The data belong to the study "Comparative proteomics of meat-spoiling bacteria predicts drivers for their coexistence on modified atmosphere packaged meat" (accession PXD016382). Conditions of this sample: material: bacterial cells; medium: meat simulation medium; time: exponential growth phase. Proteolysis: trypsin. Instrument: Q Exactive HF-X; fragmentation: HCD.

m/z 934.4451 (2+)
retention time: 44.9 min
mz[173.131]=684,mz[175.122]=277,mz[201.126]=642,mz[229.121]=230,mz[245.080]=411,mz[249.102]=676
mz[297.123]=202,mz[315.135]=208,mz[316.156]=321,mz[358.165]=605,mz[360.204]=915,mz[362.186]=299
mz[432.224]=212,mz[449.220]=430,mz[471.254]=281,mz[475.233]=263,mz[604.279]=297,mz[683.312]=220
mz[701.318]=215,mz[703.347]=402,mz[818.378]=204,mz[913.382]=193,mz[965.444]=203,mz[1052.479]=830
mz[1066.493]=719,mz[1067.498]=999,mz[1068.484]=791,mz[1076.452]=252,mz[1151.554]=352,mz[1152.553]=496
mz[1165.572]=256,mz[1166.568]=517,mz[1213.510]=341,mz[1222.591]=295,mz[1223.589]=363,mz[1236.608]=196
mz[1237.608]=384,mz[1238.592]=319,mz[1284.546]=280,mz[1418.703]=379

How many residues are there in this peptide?
15 residues.

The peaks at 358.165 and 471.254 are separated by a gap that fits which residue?
The difference is 113.089, which corresponds to leucine or isoleucine (L/I), residue mass 113.084.

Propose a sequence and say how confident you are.
IDEILAHYAEC(+57.02)NYEK - 99%

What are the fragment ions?
201.126 a2, 229.121 b2, 358.165 b3, 471.254 b4, 913.382 y7, 1076.452 y8, 1213.510 y9, 1284.546 y10

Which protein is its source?
Anaerobic ribonucleoside-triphosphate reductase (nrdD, A0A291BWD3, Brochothrix thermosphacta), residues 139 to 153.

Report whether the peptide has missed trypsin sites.
No.